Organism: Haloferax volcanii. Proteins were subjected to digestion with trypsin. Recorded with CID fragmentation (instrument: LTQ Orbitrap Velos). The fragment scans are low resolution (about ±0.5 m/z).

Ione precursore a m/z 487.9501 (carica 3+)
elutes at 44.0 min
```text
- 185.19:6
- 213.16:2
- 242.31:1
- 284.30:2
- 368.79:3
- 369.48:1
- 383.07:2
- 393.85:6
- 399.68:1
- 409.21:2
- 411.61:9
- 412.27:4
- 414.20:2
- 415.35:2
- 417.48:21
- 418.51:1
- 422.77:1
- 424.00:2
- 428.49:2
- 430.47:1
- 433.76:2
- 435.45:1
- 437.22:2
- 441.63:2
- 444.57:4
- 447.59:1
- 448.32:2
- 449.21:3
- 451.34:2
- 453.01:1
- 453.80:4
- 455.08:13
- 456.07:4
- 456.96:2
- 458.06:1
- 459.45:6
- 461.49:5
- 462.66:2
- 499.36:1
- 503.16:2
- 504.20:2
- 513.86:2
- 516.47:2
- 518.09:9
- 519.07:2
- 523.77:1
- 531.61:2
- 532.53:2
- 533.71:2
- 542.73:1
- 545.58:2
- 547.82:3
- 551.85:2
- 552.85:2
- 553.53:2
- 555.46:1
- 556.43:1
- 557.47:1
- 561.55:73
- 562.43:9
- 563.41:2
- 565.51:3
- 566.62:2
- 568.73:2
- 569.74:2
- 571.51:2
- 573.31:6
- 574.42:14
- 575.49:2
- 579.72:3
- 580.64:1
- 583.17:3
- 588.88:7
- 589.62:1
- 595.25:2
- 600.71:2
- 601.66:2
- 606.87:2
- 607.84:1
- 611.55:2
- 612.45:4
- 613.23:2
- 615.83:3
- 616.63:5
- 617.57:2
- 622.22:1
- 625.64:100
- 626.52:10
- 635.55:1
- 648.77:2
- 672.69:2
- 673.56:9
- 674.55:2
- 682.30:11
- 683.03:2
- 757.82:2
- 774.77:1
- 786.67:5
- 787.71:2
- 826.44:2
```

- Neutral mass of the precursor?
  Result 1460.828 Da; calc: (m/z − 1.00728) × 3.

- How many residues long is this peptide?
  Residues: 13.

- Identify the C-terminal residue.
  The residue is arginine (R).

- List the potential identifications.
  #1 VLKSGMTRAPVFR	95%

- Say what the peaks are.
  417.48 → y11+++
437.22 → b8++
455.08 → y12+++
518.09 → y4
519.07 → y4 M+1
561.55 → y10++
625.64 → y11++
682.30 → y12++

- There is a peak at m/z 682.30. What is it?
  The peak at m/z 682.30 comes from y12++, that is, the last 12 residues (LKSGMTRAPVFR), charge 2+.

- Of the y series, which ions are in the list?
  y4, y10, y11 and y12.